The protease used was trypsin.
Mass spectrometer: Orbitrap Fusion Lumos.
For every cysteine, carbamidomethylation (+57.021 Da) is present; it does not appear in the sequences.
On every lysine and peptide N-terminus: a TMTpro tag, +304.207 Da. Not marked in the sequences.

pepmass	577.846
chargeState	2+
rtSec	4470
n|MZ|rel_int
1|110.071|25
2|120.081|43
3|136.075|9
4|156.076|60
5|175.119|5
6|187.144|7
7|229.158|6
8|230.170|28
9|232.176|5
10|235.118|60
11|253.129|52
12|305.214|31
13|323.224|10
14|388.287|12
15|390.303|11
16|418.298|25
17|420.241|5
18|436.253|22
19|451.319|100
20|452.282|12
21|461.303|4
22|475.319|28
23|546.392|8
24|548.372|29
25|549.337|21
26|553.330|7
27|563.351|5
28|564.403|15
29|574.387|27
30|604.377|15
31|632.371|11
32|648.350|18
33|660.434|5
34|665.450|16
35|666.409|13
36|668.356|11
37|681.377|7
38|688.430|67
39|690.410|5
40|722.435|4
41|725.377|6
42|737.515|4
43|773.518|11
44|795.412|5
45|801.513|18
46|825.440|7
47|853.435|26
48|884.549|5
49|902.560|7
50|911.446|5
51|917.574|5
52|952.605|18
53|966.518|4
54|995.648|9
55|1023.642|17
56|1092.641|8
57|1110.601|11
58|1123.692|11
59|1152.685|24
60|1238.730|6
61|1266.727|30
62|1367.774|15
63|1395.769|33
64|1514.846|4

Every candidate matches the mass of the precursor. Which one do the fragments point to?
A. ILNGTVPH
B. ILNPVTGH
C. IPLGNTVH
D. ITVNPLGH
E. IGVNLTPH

Chosen: E (IGVNLTPH). The counts of b and y ions that match are 4 for A, 2 for B, 2 for C, 2 for D and 8 for E.

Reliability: 99%
Peaks accounted for: 688.430 -> b4+, 156.076 -> y1+, 235.118 -> y2-H2O+, 253.129 -> y2+, 305.214 -> tag ion, 475.319 -> b2+, 574.387 -> b3+, 110.071 -> H immonium, 418.298 -> b1+, 801.513 -> b5+, 390.303 -> a1+, 773.518 -> a5+, 546.392 -> a3+, 902.560 -> b6+, 884.549 -> b6-H2O+, 660.434 -> a4+